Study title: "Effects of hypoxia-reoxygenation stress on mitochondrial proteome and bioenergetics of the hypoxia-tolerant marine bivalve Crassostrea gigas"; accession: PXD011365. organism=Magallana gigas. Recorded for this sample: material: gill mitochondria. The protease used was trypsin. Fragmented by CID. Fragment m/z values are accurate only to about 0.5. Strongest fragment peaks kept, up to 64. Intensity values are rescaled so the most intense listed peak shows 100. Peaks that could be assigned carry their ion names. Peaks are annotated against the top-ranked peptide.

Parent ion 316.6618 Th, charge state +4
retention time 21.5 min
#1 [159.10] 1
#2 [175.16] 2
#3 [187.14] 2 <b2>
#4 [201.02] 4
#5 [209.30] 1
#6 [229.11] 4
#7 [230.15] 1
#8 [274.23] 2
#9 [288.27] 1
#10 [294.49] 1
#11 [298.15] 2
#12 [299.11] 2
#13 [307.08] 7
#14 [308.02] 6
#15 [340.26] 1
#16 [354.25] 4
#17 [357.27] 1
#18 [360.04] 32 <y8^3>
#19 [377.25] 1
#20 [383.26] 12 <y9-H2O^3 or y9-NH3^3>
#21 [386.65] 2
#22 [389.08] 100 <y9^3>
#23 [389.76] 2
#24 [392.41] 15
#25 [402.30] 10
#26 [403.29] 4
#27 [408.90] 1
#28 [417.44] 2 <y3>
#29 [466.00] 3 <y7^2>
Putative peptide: VSFNHFDKNR, 99%
PTMs: none | Calculated mass: 1262.6156 Da | Share of listed intensity explained: 67% | Backbone bonds with an ion: 4 of 9 | Source protein: Alpha-actinin, sarcomeric (CGI_10003110, K1RH58) | Protein positions: 741-750 | Species: Magallana gigas | Stretches of unproven order: N4-D7, K8-R10